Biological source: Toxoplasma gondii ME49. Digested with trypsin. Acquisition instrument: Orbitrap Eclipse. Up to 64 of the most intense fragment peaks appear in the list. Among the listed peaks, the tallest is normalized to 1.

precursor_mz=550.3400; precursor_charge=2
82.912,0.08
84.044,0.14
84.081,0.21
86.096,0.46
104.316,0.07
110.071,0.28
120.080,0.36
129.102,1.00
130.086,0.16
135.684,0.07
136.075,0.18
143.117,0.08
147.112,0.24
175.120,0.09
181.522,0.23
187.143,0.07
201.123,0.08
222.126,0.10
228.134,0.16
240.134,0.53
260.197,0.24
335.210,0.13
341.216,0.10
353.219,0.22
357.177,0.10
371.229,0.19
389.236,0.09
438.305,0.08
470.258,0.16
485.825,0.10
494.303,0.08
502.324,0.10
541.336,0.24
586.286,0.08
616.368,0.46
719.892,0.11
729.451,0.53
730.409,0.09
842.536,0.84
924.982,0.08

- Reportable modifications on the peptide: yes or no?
  No.

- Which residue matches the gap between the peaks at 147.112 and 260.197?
  Here the gap is 113.085, a match for leucine or isoleucine (L/I) with its residue mass of 113.084.

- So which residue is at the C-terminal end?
  Lysine [K].

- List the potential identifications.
  EKLINIELK (prob. 0.99)

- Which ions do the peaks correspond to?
  imm E-H2O: 84.044
imm K-NH3: 84.081
imm L/I: 86.096
y1-H2O: 129.102
y1-NH3: 130.086
y1: 147.112
internal IN: 228.134
b2-H2O: 240.134
y2: 260.197
internal LIN: 341.216
b3-H2O: 353.219
internal NIE: 357.177
b3: 371.229
y3: 389.236
internal INIE: 470.258
y8++: 485.825
y4: 502.324
precursor-H2O++: 541.336
y5: 616.368
y6: 729.451
y7: 842.536

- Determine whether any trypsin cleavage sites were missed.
  Number missed: 1, directly after K2.

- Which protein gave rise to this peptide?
  60S ribosomal protein L7a (RPL7A, A0A125YW75), residues 260 to 268.

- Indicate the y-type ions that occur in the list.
  y1, y2, y3, y4, y5, y6, y7 and y8.

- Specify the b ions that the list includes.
  b3.